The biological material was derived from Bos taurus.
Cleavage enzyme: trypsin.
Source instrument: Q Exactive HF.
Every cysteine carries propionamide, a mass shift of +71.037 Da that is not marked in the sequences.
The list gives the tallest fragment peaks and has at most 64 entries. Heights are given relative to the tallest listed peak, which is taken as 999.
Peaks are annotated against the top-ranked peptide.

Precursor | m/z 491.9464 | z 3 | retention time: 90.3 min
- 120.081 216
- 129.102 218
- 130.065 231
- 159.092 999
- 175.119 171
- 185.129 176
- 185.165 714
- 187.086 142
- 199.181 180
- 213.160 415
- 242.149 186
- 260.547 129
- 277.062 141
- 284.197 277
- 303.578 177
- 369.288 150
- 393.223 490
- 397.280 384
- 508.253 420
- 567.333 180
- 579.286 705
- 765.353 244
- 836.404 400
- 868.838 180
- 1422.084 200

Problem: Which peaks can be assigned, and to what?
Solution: imm F = 120.08; imm W = 159.09; y1 = 175.12; int LA = 185.13; a2 = 185.17; b2 = 213.16; int IQ = 242.15; b3 = 284.20; a4 = 369.29; y3 = 393.22; b4 = 397.28; y4 = 508.25; y5 = 579.29; y7 = 836.40

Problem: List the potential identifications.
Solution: {"VLALIQAWADAFR": "99%"}

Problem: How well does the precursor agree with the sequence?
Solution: The theoretical value, m/z 491.9453, yields a relative error of +2.3 ppm.